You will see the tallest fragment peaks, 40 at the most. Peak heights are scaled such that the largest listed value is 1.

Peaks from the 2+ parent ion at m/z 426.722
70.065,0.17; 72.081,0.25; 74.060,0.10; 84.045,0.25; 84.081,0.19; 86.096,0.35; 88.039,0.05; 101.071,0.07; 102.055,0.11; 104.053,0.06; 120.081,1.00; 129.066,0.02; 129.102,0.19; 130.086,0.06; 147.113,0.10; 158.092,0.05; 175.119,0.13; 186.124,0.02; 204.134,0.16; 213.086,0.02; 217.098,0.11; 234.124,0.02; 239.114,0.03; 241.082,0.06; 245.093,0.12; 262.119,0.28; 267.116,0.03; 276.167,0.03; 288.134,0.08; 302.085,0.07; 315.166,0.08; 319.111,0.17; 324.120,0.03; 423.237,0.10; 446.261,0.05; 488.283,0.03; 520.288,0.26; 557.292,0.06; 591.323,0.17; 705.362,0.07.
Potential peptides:
1. FNAPFTR, probability 99%
Mods: none | Formula: C40H57N11O10 | Theoretical neutral mass: 851.4290 Da | Backbone bonds with an ion: 6 of 6 | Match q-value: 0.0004 | Residues whose order the peaks leave open: none
Fragment assignments: 70.07 imm. P, 74.06 imm. T, 120.08 imm. F, 158.09 y1-NH3, 175.12 y1, 234.12 a2, 245.09 b2-NH3, 262.12 b2, 276.17 y2, 423.24 y3, 520.29 y4, 591.32 y5, 705.36 y6

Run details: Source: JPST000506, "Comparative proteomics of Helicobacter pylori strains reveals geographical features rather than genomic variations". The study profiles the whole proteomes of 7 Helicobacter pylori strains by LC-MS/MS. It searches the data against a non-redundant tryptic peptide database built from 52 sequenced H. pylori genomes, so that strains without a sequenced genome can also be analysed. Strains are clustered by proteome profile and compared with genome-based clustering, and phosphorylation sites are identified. Sample conditions: organism: Helicobacter pylori. Proteins were subjected to digestion with trypsin.